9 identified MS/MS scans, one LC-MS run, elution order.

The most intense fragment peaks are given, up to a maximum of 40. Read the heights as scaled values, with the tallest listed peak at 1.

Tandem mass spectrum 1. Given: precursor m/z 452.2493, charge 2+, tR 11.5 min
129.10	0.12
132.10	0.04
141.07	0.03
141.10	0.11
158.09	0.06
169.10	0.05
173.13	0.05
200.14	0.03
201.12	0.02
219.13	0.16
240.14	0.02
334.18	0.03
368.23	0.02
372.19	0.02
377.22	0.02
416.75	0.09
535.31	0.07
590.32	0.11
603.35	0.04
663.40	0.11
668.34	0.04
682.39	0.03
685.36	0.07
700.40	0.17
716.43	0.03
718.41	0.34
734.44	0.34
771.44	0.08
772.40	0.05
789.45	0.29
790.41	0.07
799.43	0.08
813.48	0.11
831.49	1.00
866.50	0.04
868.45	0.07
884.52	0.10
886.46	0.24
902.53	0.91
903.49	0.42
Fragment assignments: 132.10 (y1) | 158.09 (a2) | 201.12 (y2-H2O) | 219.13 (y2) | 334.18 (b6-H2O^2) | 372.19 (internal NKE) | 590.32 (y5) | 668.34 (b6-NH3) | 685.36 (b6) | 700.40 (y6-H2O) | 718.41 (y6) | 771.44 (y7-H2O) | 772.40 (b7) | 789.45 (y7) | 903.49 (prec)
ID: NAKNKESL
Confidence: 99%
Lower-ranked matches: none close
Mods: none | Mass error: +2.1 ppm | Share of listed intensity explained: 33%
Another precursor seems to contribute: APAKKSTSL/2 at m/z 451.77, with 169.10 (b2) | 240.14 (b3) | 368.23 (b4) | 535.31 (y5) | 663.40 (y6) | 734.44 (y7) | 831.49 (y8)

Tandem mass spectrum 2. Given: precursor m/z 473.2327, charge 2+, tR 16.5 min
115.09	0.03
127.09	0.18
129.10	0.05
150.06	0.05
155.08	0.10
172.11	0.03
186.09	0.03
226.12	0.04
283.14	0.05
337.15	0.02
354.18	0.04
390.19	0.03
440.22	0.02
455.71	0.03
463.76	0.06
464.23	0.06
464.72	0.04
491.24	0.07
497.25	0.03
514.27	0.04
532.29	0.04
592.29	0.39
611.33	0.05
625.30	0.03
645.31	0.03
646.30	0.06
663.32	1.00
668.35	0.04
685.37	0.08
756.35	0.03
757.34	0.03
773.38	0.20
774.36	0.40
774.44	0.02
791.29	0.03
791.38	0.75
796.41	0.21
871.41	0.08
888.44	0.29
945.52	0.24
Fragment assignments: 127.09 (a2) | 150.06 (y1) | 155.08 (b2) | 186.09 (internal GQ) | 226.12 (internal PQ) | 283.14 (b3) | 337.15 (b4-NH3) | 354.18 (b4) | 390.19 (b8-NH3^2) | 464.23 (prec-H2O^2) | 464.72 (prec-NH3^2) | 491.24 (y4) | 592.29 (y5) | 611.33 (b6) | 645.31 (y6-H2O) | 646.30 (y6-NH3) | 663.32 (y6) | 668.35 (b7) | 773.38 (y7-H2O) | 774.36 (y7-NH3) | 791.38 (y7) | 796.41 (b8) | 871.41 (y8-NH3) | 888.44 (y8)
ID: GPQATRGQM
Confidence: 99%
Lower-ranked matches: none close
Mods: none | Mass error: +1.1 ppm | Share of listed intensity explained: 84%

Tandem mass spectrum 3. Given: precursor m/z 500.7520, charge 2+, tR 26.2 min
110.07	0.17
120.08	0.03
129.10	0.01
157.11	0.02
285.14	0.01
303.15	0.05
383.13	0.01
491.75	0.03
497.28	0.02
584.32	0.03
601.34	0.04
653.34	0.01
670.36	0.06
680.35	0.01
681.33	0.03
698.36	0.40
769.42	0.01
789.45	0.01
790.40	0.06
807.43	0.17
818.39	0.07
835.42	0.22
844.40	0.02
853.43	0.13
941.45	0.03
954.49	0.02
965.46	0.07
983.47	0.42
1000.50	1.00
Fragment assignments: 110.07 (imm H) | 120.08 (imm F) | 285.14 (y2-H2O) | 303.15 (y2) | 491.75 (prec-H2O^2) | 584.32 (b5) | 670.36 (a6) | 680.35 (b6-H2O) | 681.33 (b6-NH3) | 698.36 (b6) | 818.39 (b7-NH3) | 835.42 (b7) | 1000.50 (prec)
ID: KPSRDNHF
Confidence: 85%
Lower-ranked matches: RVVNNDHF, 10%
Mods: none | Mass error: +0.8 ppm | Share of listed intensity explained: 67%

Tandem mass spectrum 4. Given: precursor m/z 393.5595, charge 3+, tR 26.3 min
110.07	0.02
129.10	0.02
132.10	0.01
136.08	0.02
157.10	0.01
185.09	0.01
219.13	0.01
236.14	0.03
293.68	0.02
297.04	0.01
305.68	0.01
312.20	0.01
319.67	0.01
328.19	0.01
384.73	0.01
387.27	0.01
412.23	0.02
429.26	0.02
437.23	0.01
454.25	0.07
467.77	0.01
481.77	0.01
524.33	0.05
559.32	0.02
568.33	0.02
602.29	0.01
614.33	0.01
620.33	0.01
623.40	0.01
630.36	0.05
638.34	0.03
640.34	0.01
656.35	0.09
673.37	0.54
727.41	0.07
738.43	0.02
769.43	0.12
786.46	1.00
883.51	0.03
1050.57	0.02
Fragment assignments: 110.07 (imm H) | 132.10 (y1) | 157.10 (b3^2) | 312.20 (y5^2) | 387.27 (y3) | 524.33 (y4) | 623.40 (y5) | 738.43 (y6) | 1050.57 (y9)
ID: KPSQDVHRVL
Confidence: 90%
Lower-ranked matches: none close
Mods: none | Mass error: -0.1 ppm | Share of listed intensity explained: 7%

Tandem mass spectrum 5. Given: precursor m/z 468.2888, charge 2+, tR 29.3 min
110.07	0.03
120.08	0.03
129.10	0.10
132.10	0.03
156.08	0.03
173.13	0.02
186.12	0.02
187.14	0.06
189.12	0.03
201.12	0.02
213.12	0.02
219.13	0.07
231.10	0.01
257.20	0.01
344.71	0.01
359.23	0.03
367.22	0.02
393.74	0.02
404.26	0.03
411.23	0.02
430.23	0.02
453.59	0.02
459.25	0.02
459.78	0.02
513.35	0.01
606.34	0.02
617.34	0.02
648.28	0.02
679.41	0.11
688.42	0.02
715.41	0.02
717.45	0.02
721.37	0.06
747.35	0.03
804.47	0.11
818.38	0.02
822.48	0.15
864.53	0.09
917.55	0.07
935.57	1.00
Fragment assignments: 120.08 (imm F) | 132.10 (y1) | 201.12 (y2-H2O) | 219.13 (y2) | 359.23 (b7^2) | 393.74 (b8-H2O^2) | 404.26 (y7^2) | 513.35 (b5) | 679.41 (y6) | 717.45 (b7) | 804.47 (b8) | 864.53 (y8) | 935.57 (prec)
ID: AGKKKGFSL
Confidence: 99%
Lower-ranked matches: none close
Mods: none | Mass error: +3.3 ppm | Share of listed intensity explained: 63%

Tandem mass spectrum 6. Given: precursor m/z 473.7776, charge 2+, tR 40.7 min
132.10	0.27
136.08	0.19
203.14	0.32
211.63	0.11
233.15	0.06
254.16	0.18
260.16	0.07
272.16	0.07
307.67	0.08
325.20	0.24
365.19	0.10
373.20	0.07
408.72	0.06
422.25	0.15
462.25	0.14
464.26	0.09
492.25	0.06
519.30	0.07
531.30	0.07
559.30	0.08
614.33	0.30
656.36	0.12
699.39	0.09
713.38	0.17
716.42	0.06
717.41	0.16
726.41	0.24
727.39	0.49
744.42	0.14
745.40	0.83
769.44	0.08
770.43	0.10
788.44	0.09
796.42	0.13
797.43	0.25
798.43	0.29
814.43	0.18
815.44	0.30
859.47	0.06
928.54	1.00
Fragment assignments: 132.10 (y1) | 203.14 (y2) | 365.19 (b3-NH3) | 462.25 (b4-NH3) | 559.30 (b5-NH3) | 656.36 (b6-NH3) | 716.42 (a7) | 726.41 (b7-H2O) | 727.39 (b7-NH3) | 744.42 (b7) | 797.43 (b8-H2O) | 798.43 (b8-NH3)
ID: QPRPPPAAL
Confidence: 90%
Lower-ranked matches: none close
Mods: none | Mass error: +1.1 ppm | Share of listed intensity explained: 33%
Another precursor seems to contribute: RPAPPPEAL/2 at m/z 474.27, with 254.16 (b2) | 325.20 (b3) | 422.25 (b4) | 519.30 (b5) | 745.40 (b7)

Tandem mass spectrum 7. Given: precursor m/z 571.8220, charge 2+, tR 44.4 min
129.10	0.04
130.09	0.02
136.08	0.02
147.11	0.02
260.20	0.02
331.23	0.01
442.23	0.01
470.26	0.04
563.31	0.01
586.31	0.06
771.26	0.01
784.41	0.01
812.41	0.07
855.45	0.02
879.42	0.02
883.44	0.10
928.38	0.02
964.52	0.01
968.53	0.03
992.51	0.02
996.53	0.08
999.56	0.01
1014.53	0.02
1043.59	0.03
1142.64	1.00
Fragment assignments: 129.10 (y1-H2O) | 130.09 (y1-NH3) | 147.11 (y1) | 260.20 (y2) | 331.23 (y3) | 442.23 (b8^2) | 563.31 (prec-NH3^2) | 586.31 (b5) | 784.41 (a7) | 812.41 (b7) | 855.45 (a8) | 883.44 (b8) | 968.53 (a9) | 996.53 (b9) | 1142.64 (prec)
ID: RLMANPEALK
Confidence: 90%
Lower-ranked matches: none close
Mods: none | Mass error: +1.5 ppm | Share of listed intensity explained: 88%

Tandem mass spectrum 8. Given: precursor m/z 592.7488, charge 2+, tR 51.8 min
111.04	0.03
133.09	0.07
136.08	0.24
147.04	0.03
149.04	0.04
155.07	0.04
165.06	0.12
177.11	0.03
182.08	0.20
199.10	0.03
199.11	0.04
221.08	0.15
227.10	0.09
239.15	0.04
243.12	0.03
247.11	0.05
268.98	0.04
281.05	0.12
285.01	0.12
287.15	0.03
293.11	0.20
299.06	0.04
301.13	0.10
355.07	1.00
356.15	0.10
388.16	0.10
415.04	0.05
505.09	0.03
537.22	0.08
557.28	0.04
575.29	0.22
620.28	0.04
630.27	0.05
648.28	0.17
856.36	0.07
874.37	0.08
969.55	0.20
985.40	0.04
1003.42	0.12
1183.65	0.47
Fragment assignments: 136.08 (imm Y) | 182.08 (y1) | 293.11 (y2-H2O) | 301.13 (b2) | 356.15 (internal PEE) | 388.16 (b3) | 537.22 (y4) | 620.28 (a5) | 630.27 (b5-H2O) | 648.28 (b5) | 856.36 (b7-H2O) | 874.37 (b7) | 985.40 (b8-H2O) | 1003.42 (b8)
ID: YHSPYPEEY
Confidence: 99%
Lower-ranked matches: none close
Mods: none | Mass error: +0.7 ppm | Share of listed intensity explained: 33%

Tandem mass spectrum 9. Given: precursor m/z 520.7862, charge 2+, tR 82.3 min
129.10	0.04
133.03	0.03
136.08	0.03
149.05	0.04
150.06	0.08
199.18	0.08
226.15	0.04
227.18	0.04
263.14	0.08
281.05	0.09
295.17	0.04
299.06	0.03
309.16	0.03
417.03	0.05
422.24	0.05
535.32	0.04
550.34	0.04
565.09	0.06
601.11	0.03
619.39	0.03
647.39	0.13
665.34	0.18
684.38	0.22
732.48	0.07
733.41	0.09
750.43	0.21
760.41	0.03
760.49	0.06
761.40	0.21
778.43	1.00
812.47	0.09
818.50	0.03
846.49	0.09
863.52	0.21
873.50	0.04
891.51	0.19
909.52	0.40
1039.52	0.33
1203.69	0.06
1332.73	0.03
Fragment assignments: 150.06 (y1) | 199.18 (internal LI-CO) | 226.15 (internal PK) | 227.18 (internal LI) | 263.14 (y2) | 309.16 (internal PPN) | 422.24 (internal PPNL) | 535.32 (internal PPNLI) | 647.39 (internal PKPPNL) | 665.34 (b6) | 684.38 (y6) | 750.43 (a7) | 761.40 (b7-NH3) | 778.43 (b7) | 812.47 (y7) | 863.52 (a8) | 873.50 (b8-H2O) | 891.51 (b8) | 909.52 (y8)
ID: MPKPPNLIM
Confidence: 99%
Lower-ranked matches: none close
Mods: none | Mass error: +1.9 ppm | Share of listed intensity explained: 72%

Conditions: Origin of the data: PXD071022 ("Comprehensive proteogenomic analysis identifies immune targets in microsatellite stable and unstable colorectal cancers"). Material from Homo sapiens was analysed. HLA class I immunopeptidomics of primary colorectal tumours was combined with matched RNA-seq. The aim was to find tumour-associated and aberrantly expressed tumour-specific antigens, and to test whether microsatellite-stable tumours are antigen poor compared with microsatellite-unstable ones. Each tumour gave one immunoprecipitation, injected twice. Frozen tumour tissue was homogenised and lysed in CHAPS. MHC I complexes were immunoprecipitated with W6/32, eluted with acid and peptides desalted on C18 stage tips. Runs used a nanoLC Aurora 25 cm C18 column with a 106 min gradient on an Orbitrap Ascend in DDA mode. Recorded for this sample: material: primary tumor tissue (colon); clinical group: colorectal adenocarcinoma; extract: HLA class I peptides (W6/32 immunoprecipitation). Take into account that no protease digestion was applied to these peptides. Which instrument? Orbitrap Ascend.